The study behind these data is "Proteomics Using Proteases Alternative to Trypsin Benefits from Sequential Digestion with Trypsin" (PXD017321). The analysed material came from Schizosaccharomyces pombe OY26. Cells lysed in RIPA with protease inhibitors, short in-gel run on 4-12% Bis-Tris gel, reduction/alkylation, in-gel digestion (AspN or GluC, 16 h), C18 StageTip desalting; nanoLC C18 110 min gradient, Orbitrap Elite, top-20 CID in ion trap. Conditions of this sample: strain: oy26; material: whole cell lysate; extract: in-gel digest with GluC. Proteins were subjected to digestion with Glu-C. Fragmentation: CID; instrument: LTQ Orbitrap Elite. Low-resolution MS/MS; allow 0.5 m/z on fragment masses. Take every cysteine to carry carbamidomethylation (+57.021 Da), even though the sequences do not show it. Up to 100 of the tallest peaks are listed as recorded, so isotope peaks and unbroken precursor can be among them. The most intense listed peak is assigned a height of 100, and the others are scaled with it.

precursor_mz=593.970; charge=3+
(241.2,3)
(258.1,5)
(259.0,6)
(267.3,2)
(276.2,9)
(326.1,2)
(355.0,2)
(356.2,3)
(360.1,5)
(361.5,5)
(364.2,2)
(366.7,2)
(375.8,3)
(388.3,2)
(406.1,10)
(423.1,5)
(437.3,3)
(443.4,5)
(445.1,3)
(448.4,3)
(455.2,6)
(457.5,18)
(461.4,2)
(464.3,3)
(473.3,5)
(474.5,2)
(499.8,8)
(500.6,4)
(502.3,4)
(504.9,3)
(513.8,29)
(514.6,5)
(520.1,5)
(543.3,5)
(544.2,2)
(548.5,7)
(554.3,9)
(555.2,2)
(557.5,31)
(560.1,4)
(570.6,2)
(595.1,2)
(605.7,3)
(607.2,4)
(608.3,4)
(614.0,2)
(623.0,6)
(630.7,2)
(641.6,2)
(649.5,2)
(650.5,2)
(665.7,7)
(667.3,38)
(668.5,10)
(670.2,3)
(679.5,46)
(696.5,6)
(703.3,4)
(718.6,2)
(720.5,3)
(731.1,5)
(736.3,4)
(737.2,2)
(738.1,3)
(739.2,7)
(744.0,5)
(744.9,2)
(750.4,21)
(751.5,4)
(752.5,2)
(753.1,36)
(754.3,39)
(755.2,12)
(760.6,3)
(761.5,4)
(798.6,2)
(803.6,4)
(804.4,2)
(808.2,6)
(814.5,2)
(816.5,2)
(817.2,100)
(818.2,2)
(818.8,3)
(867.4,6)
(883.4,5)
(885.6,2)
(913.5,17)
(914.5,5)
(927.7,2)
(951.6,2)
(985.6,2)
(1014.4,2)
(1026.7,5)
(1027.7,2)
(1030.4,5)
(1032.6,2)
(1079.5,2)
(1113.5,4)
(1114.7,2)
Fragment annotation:
276.2	y2+
423.1	y3+
667.3	y5+
754.3	y6+
867.4	y7+
1030.4	y8+
455.2	b5+
554.3	b6+
750.4	b8+
913.5	b9+
457.5	b9++
513.8	b10++
1113.5	b11+
557.5	b11++
679.5	b13++
753.1	b14++
817.2	b15++
258.1	y2-H2O+
259.0	y2-NH3+
406.1	y3-NH3+
736.3	y6-H2O+
555.2	b6+ M+1
668.5	y5+ M+1
737.2	y6-H2O+ M+1
751.5	b8+ M+1
755.2	y6+ M+1
914.5	b9+ M+1
1114.7	b11+ M+1
Assignment: GGPDKVPVYISPFFQE
Estimated confidence: very strong
Mods: none | Backbone bonds with an ion: 9 of 15 | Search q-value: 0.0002 | Residues the ladder does not order: G1-K5, P7-V8, P12-F13